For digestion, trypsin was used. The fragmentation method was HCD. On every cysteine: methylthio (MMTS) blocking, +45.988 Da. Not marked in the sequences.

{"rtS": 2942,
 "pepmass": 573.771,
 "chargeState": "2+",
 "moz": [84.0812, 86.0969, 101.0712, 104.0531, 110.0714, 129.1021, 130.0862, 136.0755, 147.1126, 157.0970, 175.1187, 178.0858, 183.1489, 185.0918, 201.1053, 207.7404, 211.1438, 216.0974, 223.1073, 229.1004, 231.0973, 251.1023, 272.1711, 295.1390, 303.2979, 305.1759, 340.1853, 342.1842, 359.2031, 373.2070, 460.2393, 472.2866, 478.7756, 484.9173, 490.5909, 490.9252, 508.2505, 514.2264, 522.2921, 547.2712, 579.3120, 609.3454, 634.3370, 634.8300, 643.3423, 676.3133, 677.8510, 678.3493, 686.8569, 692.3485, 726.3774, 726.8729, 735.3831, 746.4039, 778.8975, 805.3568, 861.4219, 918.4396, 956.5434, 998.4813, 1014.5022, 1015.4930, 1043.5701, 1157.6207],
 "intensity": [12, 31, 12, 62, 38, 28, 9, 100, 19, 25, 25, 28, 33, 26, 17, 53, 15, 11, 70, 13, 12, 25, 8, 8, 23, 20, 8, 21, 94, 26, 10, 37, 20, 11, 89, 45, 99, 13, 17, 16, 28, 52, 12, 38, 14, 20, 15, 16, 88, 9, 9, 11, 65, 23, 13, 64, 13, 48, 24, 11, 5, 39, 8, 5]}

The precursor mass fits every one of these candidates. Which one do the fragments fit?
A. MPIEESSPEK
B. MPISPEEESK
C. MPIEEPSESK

A, sequence MPIEESSPEK.

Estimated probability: 0.99
Fragment matches: 508.2505 (y9^2); 805.3568 (y7); 104.0531 (imm M); 918.4396 (y8); 1015.4930 (y9); 86.0969 (imm L/I); 129.1021 (y1-H2O); 373.2070 (y3); 342.1842 (b3); 676.3133 (y6); 147.1126 (y1); 201.1053 (a2); 547.2712 (y5); 229.1004 (b2); 84.0812 (imm K-NH3); 460.2393 (y4); 130.0862 (y1-NH3); 340.1853 (int. PIE)